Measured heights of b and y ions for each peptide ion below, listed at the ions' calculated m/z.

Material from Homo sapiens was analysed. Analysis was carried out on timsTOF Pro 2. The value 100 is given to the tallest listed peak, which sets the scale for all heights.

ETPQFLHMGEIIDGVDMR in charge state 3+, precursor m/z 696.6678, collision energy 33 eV
577.2762 = 100 y5; 692.3032 = 65 y6; 520.2548 = 45 y4; 816.8973 = 40 y14^2; 686.8210 = 38 y12^2
306.1594 = 37 y2; 880.9266 = 37 y15^2; 929.4529 = 36 y16^2; 459.7393 = 36 y8^2; 743.3630 = 35 y13^2
805.3873 = 31 y7; 456.2089 = 30 b4; 1104.5354 = 27 y10; 1170.5248 = 23 b10; 421.1864 = 21 y3
1235.5759 = 21 y11; 716.3614 = 15 b6; 1047.5139 = 15 y9; 756.3636 = 8 b13^2

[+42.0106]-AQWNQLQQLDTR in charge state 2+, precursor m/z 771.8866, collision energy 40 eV
542.2358 = 100 b4; 632.3362 = 98 y5; 428.1928 = 95 b3; 873.4789 = 92 y7; 1001.5374 = 62 y8
242.1135 = 61 b2; 670.2944 = 55 b5; 1115.5803 = 33 y9; 760.3948 = 7 y6

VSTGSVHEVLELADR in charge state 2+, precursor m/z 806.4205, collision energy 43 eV
1267.6641 = 100 y11; 668.3362 = 85 b7; 1081.5636 = 72 y9; 896.4472 = 71 b9; 815.4622 = 69 y7
797.3788 = 68 b8; 716.3937 = 65 y6; 603.3097 = 62 y5; 1180.6321 = 61 y10; 944.5048 = 50 y8

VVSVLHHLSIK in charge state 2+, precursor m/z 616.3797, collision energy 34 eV
635.3875 = 100 b6; 1033.6152 = 94 y9; 597.3719 = 72 y5; 946.5833 = 62 y8; 972.5625 = 61 b9
385.2445 = 59 b4; 460.3130 = 57 y4; 847.5148 = 57 y7; 498.3286 = 57 b5; 734.4308 = 55 y6
772.4464 = 49 b7; 1132.6837 = 47 y10; 885.5305 = 34 b8

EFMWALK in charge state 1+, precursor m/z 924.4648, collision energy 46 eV
408.1588 = 100 b3; 665.2752 = 74 b5; 778.3593 = 72 b6; 594.2381 = 68 b4; 331.2340 = 66 y3
648.3538 = 30 y5; 517.3133 = 15 y4

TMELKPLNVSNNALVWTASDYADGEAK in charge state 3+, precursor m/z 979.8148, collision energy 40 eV
753.3414 = 100 y7; 706.8638 = 96 b13^2; 905.9797 = 90 b16^2; 657.2858 = 83 y12^2; 812.9400 = 74 b15^2
671.3452 = 71 b12^2; 706.8201 = 67 y13^2; 590.2780 = 62 y6; 763.4058 = 61 b14^2; 1026.5652 = 50 b9
868.3683 = 46 y8; 404.2140 = 44 y4; 1412.7202 = 44 b13; 1313.5645 = 43 y12; 700.3698 = 42 b6
1412.6328 = 42 y13; 956.5035 = 41 b17^2; 927.4968 = 40 b8; 955.4003 = 40 y9; 519.2409 = 34 y5
603.3171 = 34 b5; 362.1380 = 31 b3; 813.4539 = 31 b7; 614.3237 = 30 b11^2; 564.2462 = 27 y11^2
1353.1744 = 24 y25^2; 1525.8043 = 22 b14; 1127.4851 = 21 y11; 1026.4375 = 10 y10

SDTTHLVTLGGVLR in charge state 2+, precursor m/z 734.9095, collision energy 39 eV
927.5986 = 100 y9; 715.4461 = 90 y7; 542.2205 = 69 b5; 655.3046 = 67 b6; 754.3730 = 63 b7
614.3984 = 62 y6; 501.3144 = 60 y5; 1165.7052 = 59 y11; 814.5145 = 55 y8; 1064.6575 = 49 y10
304.1139 = 44 b3; 1181.6161 = 43 b12; 1082.5476 = 42 b11; 855.4207 = 31 b8

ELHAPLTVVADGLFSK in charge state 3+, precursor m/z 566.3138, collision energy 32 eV
380.1928 = 100 b3; 551.3188 = 79 y5; 762.4145 = 72 b7; 861.4829 = 71 b8; 451.2299 = 65 b4
381.2133 = 53 y3; 1036.5674 = 53 y10; 661.3668 = 49 b6; 960.5513 = 49 b9; 935.5197 = 46 y9
666.3457 = 45 y6; 836.4512 = 45 y8; 575.3293 = 32 y11^2; 737.3828 = 30 y7

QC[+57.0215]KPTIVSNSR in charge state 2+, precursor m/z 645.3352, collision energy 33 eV
776.4261 = 100 y7; 1001.5738 = 67 y9; 873.4789 = 56 y8; 675.3784 = 46 y6; 562.2944 = 44 y5

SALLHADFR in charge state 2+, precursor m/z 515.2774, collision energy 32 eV
758.3944 = 100 y6; 645.3104 = 82 y5; 322.1874 = 80 y2; 508.2514 = 57 y4; 385.2445 = 37 b4
871.4785 = 31 y7; 522.3035 = 31 b5; 272.1605 = 24 b3; 437.2143 = 22 y3; 593.3406 = 19 b6
855.4359 = 12 b8; 708.3675 = 10 b7